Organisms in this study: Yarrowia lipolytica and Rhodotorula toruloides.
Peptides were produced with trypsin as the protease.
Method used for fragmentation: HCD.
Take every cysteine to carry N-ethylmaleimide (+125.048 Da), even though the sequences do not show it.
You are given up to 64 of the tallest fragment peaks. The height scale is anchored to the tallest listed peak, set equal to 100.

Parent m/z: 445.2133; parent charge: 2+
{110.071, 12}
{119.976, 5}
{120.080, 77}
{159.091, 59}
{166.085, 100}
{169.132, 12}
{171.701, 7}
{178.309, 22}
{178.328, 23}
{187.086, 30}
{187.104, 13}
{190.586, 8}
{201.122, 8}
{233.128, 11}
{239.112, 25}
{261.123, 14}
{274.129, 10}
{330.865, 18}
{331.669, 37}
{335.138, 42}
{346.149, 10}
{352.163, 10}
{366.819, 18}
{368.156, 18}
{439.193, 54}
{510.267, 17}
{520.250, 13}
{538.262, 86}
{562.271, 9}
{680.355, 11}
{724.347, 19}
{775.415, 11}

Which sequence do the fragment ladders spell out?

The precursor ion (m/z 445.2133, charge 2+) has a neutral mass of 888.412 Da.

In the b series, reading runs from the N-terminus and begins at a proton (1.007):
b2 239.112: +238.105 = a mass that would fit H + T
b3 368.156: +129.044 = E
b4 439.193: +71.037 = A
b5 538.262: +99.069 = V
b6 724.347: +186.085 = W
Between the last b ion and the whole peptide (MH+ - H2O): 147.06 = F

Partial sequence: (238.105 Da)EAVWF.

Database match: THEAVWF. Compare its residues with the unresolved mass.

Gap 238.105 -> TH (238.107)
Calculated mass 888.413 Da; observed 888.412 Da.

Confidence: 0.98
Annotated peaks:
- y_1+, 166.085
- b_5+, 538.262
- imm. F, 120.080
- imm. W, 159.091
- b_4+, 439.193
- b_2+, 239.112
- b_6+, 724.347
- b_3+, 368.156
- a_5+, 510.267
- b_5-H2O+, 520.250
- imm. H, 110.071
- y_2+, 352.163